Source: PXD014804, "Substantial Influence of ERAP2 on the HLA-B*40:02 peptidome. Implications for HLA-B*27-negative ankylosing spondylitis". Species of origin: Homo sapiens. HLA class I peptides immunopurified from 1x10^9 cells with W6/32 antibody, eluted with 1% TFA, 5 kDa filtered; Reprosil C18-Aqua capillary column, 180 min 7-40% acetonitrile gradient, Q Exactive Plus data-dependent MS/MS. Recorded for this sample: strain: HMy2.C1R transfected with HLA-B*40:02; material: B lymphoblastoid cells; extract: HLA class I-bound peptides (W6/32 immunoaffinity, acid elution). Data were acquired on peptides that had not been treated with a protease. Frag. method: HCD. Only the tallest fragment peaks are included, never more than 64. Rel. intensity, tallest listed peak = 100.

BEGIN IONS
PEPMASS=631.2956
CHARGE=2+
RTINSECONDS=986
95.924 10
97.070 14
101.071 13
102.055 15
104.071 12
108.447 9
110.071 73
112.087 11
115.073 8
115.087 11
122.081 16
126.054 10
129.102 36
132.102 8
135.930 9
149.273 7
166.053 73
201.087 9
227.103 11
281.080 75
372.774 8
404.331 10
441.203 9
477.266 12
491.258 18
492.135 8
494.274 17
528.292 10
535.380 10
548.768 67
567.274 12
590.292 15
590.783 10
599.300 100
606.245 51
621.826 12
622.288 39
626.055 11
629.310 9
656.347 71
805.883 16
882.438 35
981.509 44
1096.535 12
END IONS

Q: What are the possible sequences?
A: REKNQPEVDM(+15.99)
Conf.: firm

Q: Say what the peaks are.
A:
ion	m/z
Q immonium	101.07
E immonium	102.06
R-NH3 immonium	112.09
y1+	166.05
int(PE)	227.10
y2+	281.08
b8++	491.26
b4+	528.29
b9++	548.77
precursor-CH4SO++	599.30
y5+	606.25
precursor-H2O++	622.29
b5+	656.35
b7+	882.44
b8+	981.51
b9+	1096.54

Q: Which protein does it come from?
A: Ras suppressor protein 1 (RSU1, Q15404), residues 13 to 22.

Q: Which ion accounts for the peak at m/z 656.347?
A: The ion observed at m/z 656.347 is b5+. It represents the first 5 residues (REKNQ), charge 1+.